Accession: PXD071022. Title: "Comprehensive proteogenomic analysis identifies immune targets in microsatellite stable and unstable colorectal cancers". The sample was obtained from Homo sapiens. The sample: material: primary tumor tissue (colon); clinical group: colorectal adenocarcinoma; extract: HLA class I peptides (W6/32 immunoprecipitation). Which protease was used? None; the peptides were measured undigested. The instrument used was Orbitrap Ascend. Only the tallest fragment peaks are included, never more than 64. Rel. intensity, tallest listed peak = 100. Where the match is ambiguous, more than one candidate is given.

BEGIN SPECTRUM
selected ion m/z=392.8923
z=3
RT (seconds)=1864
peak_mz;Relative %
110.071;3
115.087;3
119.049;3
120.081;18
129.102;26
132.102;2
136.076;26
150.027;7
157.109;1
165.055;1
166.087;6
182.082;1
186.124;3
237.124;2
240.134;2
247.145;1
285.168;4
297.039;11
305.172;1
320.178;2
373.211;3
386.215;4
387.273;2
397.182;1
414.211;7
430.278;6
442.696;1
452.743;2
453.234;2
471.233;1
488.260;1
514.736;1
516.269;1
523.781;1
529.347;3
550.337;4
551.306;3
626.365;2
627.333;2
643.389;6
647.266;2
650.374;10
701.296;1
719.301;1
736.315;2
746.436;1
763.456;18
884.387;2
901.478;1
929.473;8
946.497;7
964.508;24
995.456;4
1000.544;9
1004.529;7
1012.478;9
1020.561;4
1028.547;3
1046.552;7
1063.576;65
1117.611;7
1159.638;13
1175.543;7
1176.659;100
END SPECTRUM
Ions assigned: y(1) at 132.102 | y(3) at 387.273 | y(4) at 550.337 | y(6) at 763.456 | y(8) at 1020.561 | b(2) at 285.168 | b(3) at 414.211 | b(4) at 471.233 | b(5) at 627.333 | b(7) at 946.497 | y(6)-NH3 at 746.436 | b(3)-NH3 at 397.182 | b(7)-NH3 at 929.473 | b(8)-NH3 at 1028.547 | a(3) at 386.215 | p at 1176.659 | immonium Y at 136.076
Candidates:
* RQEGRYRVL	firm
Formula: C50H85N19O14
Monoisotopic mass: 1175.6523 Da
Explained intensity: 40%
Bond coverage: 8 of 8
Source protein: Probable RNA polymerase II nuclear localization protein SLC7A6OS (SLC7A6OS, Q96CW6)
Location: 98-106
Organism: Homo sapiens
Observed mass: 1175.655 Da
Order taken from the database: none